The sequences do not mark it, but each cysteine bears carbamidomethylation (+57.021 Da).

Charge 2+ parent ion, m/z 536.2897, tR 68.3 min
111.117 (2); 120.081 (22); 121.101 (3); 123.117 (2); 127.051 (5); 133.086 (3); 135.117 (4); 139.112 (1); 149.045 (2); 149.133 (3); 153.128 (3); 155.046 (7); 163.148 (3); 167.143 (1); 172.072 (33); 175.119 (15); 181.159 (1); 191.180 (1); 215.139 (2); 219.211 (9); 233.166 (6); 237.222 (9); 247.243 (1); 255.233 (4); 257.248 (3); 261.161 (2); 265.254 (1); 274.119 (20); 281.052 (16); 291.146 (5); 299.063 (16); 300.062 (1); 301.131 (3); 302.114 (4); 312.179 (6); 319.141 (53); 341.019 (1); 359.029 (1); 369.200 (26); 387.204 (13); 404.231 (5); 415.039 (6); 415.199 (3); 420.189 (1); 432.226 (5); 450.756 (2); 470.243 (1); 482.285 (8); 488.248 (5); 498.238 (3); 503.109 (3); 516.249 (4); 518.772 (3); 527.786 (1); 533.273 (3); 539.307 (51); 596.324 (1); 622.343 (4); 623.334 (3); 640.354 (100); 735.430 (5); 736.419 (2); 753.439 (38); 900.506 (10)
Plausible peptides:
1. GNFLTGLGHR (0.99)
Modified residues: none
Elemental formula: C47H74N16O13
Calculated mass: 1070.5621 Da
Matched intensity: 73%
Cleavages seen: 8 of 9
Neutral mass: 1070.565 Da
Fragment assignments: 640.354: y6, 319.141: b3, 539.307: y5, 753.439: y7, 172.072: b2, 369.200: y3, 120.081: imm F, 175.119: y1, 900.506: y8, 482.285: y4, 155.046: b2-17, 233.166: int(FL-28), 312.179: y2, 291.146: a3, 735.430: y7-18, 404.231: a4, 432.226: b4, 516.249: b5-17, 622.343: y6-18, 302.114: b3-17, 533.273: b5, 415.199: b4-17, 623.334: y6-17, 301.131: b3-18, 261.161: int(FL), 736.419: y7-17, 450.756: y8^2+, 215.139: int(LT)

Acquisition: The sample under study is from Homo sapiens. The method of fragmentation was HCD.